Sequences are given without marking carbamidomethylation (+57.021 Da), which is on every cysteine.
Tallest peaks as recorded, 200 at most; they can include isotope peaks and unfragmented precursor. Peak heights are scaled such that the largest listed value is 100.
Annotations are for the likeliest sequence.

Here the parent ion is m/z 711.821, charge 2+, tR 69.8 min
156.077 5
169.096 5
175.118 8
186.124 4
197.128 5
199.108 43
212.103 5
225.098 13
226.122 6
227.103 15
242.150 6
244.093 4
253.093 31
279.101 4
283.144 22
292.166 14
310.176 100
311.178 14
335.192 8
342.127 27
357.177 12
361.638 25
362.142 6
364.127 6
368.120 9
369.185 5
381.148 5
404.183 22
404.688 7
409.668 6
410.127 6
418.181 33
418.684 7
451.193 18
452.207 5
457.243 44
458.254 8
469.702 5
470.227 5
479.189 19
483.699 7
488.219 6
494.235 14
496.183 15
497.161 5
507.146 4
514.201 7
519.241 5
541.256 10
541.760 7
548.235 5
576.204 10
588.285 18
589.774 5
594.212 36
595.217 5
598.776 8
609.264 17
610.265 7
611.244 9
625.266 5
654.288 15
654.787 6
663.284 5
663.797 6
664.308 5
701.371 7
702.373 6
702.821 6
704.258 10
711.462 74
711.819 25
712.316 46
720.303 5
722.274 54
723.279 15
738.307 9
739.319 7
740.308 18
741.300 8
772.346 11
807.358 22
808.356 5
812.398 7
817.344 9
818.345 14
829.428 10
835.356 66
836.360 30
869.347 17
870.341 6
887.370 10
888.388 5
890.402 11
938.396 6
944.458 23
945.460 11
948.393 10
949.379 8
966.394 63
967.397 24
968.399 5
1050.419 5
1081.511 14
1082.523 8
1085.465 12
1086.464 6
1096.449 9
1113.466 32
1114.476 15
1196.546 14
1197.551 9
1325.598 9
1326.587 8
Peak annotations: 310.18 (y2 +YK) | 457.24 (y3 +F) | 588.29 (y4 +M) | 701.37 (y5 +L) | 829.43 (y6 +Q) | 944.46 (y7 +D) | 1081.51 (y8 +H) | 541.26 (y8^2+) | 1196.55 (y9 +D) | 598.78 (y9^2+) | 1325.60 (y10 +E) | 663.28 (y10^2+) | 227.10 (b2 +PE) | 342.13 (b3 +D) | 479.19 (b4 +H) | 594.21 (b5 +D) | 722.27 (b6 +Q) | 361.64 (b6^2+) | 835.36 (b7 +L) | 418.18 (b7^2+) | 966.39 (b8 +M) | 483.70 (b8^2+) | 1113.47 (b9 +F) | 292.17 (y2-H2O) | 812.40 (y6-NH3) | 589.77 (y9-H2O^2+) | 654.29 (y10-H2O^2+) | 576.20 (b5-H2O) | 704.26 (b6-H2O) | 817.34 (b7-H2O) | 409.67 (b7-NH3^2+) | 948.39 (b8-H2O) | 949.38 (b8-NH3) | 1096.45 (b9-NH3) | 548.24 (b9-H2O^2+) | 199.11 (a2) | 451.19 (a4) | 807.36 (a7) | 938.40 (a8) | 1085.47 (a9) | 702.82 (prec-H2O^2+) | 711.82 (prec^2+) | 225.10 (internal DH-CO) | 242.15 (internal QL) | 244.09 (internal DQ) | 253.09 (internal DH) | 357.18 (internal DQL) | 368.12 (internal DHD) | 381.15 (internal HDQ) | 488.22 (internal DQLM) | 494.24 (internal HDQL) | 497.16 (internal EDHD) | 311.18 (y2 13C) | 362.14 (b6^2+ 13C) | 418.68 (b7^2+ 13C) | 541.76 (y8^2+ 13C) | 595.22 (b5 13C) | 654.79 (y10-H2O^2+ 13C) | 702.37 (y5 13C) | 723.28 (b6 13C) | 808.36 (a7 13C) | 836.36 (b7 13C) | 945.46 (y7 13C) | 967.40 (b8 13C) | 968.40 (b8 13C2) | 1082.52 (y8 13C) | 1086.46 (a9 13C) | 1114.48 (b9 13C) | 1197.55 (y9 13C)
Putative peptide: PEDHDQLMFYK [99%]
Modified residues: none; Monoisotopic mass: 1421.6286 Da; Matched intensity: 71%; Cleavages seen: 9 of 10; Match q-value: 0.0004; Species: Cupriavidus metallidurans; Precursor neutral mass: 1421.627 Da

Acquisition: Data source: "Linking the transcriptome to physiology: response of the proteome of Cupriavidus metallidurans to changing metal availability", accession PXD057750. Sample: Cupriavidus metallidurans CH34. Cupriavidus metallidurans CH34 and its plasmid-free derivative AE104 were challenged with a toxic metal mix or starved of metals with EDTA and compared with untreated controls. Label-free bottom-up proteomics measured the proteome changes after 3 hours (1.5 cell duplications), in soluble and membrane fractions. The protease here was trypsin. The mass spectrometer used was Orbitrap Exploris 480, with HCD as the fragmentation method.